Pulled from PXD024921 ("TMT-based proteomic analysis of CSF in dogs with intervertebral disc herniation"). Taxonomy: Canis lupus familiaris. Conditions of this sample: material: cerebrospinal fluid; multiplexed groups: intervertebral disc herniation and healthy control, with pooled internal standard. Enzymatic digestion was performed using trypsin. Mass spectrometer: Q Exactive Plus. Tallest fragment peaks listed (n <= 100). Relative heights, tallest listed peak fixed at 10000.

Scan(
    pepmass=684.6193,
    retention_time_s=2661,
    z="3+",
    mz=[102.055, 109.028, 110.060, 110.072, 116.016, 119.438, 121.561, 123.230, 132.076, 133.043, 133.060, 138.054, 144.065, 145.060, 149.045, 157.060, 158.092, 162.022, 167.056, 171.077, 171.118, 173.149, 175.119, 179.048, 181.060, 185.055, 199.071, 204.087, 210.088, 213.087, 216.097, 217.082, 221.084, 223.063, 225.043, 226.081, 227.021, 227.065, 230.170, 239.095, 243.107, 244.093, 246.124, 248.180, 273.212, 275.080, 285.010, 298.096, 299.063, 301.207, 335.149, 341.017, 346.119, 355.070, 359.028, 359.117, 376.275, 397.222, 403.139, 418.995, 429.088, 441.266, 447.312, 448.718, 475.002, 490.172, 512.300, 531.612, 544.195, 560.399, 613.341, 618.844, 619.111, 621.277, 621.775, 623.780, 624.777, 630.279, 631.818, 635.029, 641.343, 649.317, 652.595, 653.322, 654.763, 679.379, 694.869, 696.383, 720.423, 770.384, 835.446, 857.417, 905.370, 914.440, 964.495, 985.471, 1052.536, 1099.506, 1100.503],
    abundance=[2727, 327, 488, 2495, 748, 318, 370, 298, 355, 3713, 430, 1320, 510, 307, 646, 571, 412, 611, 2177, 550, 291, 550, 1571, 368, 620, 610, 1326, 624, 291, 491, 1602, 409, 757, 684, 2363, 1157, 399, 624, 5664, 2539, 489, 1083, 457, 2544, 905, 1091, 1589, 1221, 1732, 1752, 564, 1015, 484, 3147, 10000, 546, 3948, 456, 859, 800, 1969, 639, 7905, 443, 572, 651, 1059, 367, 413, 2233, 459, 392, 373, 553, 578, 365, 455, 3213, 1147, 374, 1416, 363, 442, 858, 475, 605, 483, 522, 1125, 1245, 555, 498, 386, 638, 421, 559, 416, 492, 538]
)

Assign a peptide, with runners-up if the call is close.
1. NEDNAC[+57.0215]HC[+57.0215]SEDC[+57.0215]LAK[+229.1629] [99%]

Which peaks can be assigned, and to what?
376.28 = y1 | 447.31 = y2 | 560.40 = y3 | 720.42 = y4 | 835.45 = y5 | 964.50 = y6 | 244.09 = b2 | 359.12 = b3 | 544.20 = b5 | 226.08 = b2-H2O | 227.07 = b2-NH3 | 216.10 = a2 | 346.12 = internal NAC[+57.0215] | 102.06 = imm E | 110.07 = imm H | 133.04 = imm C(cam) | 230.17 = whole tag

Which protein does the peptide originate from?
Autotaxin (ENPP2, A0A8C0YTW1), residues 208 to 222.